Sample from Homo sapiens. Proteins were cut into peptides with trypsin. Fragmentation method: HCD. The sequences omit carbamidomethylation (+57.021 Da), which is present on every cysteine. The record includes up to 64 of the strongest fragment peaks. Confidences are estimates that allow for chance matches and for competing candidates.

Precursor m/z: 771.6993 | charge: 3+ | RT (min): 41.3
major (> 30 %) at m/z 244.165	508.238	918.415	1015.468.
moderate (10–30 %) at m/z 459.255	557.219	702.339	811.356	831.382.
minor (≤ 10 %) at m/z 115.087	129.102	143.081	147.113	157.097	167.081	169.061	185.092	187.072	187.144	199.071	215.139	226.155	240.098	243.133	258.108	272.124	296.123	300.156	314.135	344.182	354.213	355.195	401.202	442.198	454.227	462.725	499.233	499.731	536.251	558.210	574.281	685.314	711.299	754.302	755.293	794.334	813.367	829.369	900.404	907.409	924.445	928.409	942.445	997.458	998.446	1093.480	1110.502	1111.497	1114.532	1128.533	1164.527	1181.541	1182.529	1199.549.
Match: AAENGN[Deamidated]GLTLEGAVPSEQDSQPK
Chance of being right: 60%
Other possibilities: AAEN[Deamidated]GNGLTLEGAVPSEQDSQPK 40%
Localization is not certain.
Protein: LIM/homeobox protein Lhx6 (LHX6, Q9UPM6) | Protein's organism: Homo sapiens
Annotation, taking the likeliest candidate: a2 at 115.087; y1-H2O at 129.102; b2 at 143.081; y1 at 147.113; int PS-CO at 157.097; int PS-H2O at 167.081; int EG-H2O at 169.061; int PS at 185.092; int EG at 187.072; int LT-CO at 187.144; int LT at 215.139; y2-H2O at 226.155; int EQ-H2O at 240.098; int LE at 243.133; y2 at 244.165; int EQ at 258.108; b3 at 272.124; int PSE-H2O at 296.123; int LEG at 300.156; int PSE at 314.135; int TLE at 344.182; y3-H2O at 354.213; y3-NH3 at 355.195; int TLEG at 401.202; y4 at 459.255; y9-H2O^2+ at 499.233; y9-H2O^2+ isotope at 499.731; y9^2+ at 508.238; int PSEQD at 557.219; b6 at 558.210; y5 at 574.281; y6-NH3 at 685.314; y6 at 702.339; b8-NH3 at 711.299; b9-H2O at 811.356; y7-H2O at 813.367; b9 at 829.369; y7 at 831.382; y8-H2O at 900.404; y8 at 918.415; b10-H2O at 924.445; b10 at 942.445; y9-H2O at 997.458; y9-NH3 at 998.446; y9 at 1015.468; b12-H2O at 1110.502; b12-NH3 at 1111.497; y10 at 1114.532; b13-H2O at 1181.541; b13-NH3 at 1182.529; b13 at 1199.549